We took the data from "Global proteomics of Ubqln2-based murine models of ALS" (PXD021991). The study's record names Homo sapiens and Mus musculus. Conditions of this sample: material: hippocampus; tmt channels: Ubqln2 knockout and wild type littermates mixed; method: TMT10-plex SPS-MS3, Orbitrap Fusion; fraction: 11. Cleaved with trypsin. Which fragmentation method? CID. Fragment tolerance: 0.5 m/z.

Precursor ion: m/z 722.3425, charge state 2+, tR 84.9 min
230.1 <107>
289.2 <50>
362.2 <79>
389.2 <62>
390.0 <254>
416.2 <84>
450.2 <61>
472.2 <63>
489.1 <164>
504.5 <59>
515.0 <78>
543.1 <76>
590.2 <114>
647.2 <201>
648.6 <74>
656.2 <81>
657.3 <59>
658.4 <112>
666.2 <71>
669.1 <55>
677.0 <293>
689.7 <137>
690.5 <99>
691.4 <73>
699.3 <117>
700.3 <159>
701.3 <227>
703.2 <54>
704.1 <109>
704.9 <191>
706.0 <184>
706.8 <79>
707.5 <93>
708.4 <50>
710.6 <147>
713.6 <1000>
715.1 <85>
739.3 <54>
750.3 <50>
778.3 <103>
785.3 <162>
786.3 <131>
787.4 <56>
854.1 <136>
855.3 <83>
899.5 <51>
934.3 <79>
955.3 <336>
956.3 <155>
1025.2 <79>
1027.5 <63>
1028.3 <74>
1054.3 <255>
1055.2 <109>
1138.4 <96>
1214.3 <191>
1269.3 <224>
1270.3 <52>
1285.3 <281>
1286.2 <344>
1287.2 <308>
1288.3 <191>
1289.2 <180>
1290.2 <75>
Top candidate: [TMT6plex]-C[Carbamidomethyl]VTGMSC[Carbamidomethyl]LMR
Chance of being right: 99%
PTMs: a TMT 6/10/11-plex tag on the N-terminus, carbamidomethylation on C1 and carbamidomethylation on C7; Elemental formula: C54[13C]4H103N16[15N]O17S4; Error: -0.1 ppm; Matched intensity: 39%; Cleavages seen: 8 of 9; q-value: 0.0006; Residues the ladder does not order: S6-C7
Peak assignments: y5 666.2, y7 854.1, y8 955.3, y9 1054.3, b1 390.0, b2 489.1, b3 590.2, b4 647.2, b5 778.3, b7 1025.2, b8 1138.4, b9 1269.3, a5 750.3, prec-H2O++ 713.6, y7 M+1 855.3, y8 M+1 956.3, y9 M+1 1055.2, b9 M+1 1270.3